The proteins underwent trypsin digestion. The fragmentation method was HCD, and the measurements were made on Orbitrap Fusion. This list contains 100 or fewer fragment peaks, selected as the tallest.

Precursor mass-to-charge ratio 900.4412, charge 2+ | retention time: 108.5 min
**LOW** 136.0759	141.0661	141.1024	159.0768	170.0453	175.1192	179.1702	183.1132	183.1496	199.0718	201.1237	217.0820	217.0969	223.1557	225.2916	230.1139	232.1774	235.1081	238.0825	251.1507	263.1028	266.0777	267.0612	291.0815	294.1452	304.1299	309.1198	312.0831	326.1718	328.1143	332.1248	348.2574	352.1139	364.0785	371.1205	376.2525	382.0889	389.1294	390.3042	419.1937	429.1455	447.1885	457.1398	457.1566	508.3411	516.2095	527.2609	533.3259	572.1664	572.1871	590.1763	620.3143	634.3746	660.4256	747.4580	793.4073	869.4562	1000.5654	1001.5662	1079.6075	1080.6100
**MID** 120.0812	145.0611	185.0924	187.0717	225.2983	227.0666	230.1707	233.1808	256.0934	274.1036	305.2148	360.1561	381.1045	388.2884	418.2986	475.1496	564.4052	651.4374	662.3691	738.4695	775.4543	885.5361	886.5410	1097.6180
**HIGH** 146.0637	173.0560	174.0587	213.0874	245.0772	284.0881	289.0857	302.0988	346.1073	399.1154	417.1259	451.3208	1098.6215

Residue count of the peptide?
The peptide is 13 residues long.

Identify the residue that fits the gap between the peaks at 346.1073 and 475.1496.
Taking the difference yields 129.0423, in agreement with glutamate (E), residue mass 129.0426.

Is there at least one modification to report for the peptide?
Yes, record acetylation on the N-terminus and a TMTpro tag on K13.

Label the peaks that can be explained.
- y1, 451.32
- y2, 564.41
- y3, 651.44
- y4, 738.47
- y5, 885.54
- y6, 1000.57
- y7, 1097.62
- b1, 174.06
- b2, 289.09
- b3, 346.11
- b4, 475.15
- b5, 590.18
- y7-H2O, 1079.61
- b4-H2O, 457.14
- b5-H2O, 572.17
- a1, 146.06
- internal DGE-H2O, 284.09
- internal DGE, 302.10
- internal DIP, 326.17
- internal PDF, 360.16
- internal DGED, 417.13
- internal PDFS, 447.19
- imm. F, 120.08
- tag ion, 305.21
- y6 iso1, 1001.57

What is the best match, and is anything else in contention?
[Acetyl]-MDGEDIPDFSSLK[TMTpro]
Conf.: 0.99
Competing matches: none close